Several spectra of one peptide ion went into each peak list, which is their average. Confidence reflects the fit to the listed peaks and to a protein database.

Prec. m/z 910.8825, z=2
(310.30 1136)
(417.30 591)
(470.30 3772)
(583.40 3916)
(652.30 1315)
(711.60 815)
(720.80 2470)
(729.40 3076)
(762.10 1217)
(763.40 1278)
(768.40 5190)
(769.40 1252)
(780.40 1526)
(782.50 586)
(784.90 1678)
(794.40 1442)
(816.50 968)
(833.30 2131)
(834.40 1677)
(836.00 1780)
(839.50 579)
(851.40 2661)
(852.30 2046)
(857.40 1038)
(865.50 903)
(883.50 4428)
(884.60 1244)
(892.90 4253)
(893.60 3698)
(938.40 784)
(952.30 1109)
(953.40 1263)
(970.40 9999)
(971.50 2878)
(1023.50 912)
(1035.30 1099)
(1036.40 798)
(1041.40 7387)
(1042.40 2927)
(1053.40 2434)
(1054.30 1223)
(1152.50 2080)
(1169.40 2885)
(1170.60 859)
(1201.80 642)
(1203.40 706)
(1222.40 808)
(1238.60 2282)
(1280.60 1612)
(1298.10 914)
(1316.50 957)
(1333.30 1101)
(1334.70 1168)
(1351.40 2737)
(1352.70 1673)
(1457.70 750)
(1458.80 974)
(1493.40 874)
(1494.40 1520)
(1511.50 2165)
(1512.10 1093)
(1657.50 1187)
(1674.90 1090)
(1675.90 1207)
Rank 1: SFEC[Carbamidomethyl]QQASDGQLC[Carbamidomethyl]YK, 99%
Chemical formula: C75H113N21O28S2; Bonds covered: 11 of 14; Source protein: Cellular nucleic acid-binding protein homolog (byr3, P36627); Protein positions: 147-161; Organism: Schizosaccharomyces pombe; Order not fixed by the main ion series: S1-E3, C4-Q5
Ions assigned:
y2+ +YK: 310.30
y3+ +C[Carbamidomethyl]: 470.30
y4+ +L: 583.40
y5+ +Q: 711.60
y6+ +G: 768.40
y7+ +D: 883.50
y8+ +S: 970.40
y9+ +A: 1041.40
y10+ +Q: 1169.40
y12+ +C[Carbamidomethyl]Q: 1457.70
y12++: 729.40
b5+: 652.30
b6+ +Q: 780.40
b7+ +A: 851.40
b8+ +S: 938.40
b9+ +D: 1053.40
b11+ +GQ: 1238.60
b12+ +L: 1351.40
b13+ +C[Carbamidomethyl]: 1511.50
b14+ +Y: 1674.90
y7-H2O+: 865.50
y8-NH3+: 953.40
y9-H2O+: 1023.50
y10-NH3+: 1152.50
y11-NH3+: 1280.60
b6-NH3+: 763.40
b7-H2O+: 833.30
b9-H2O+: 1035.30
b14-NH3+: 1657.50
y6+ isotope: 769.40
y7+ isotope: 884.60
y8+ isotope: 971.50
y9+ isotope: 1042.40
b9+ isotope: 1054.30
y10+ isotope: 1170.60
b14+ isotope: 1675.90

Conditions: Sample organism: Schizosaccharomyces pombe. The data were collected using CID fragmentation. Fragment m/z values are accurate only to about 0.5.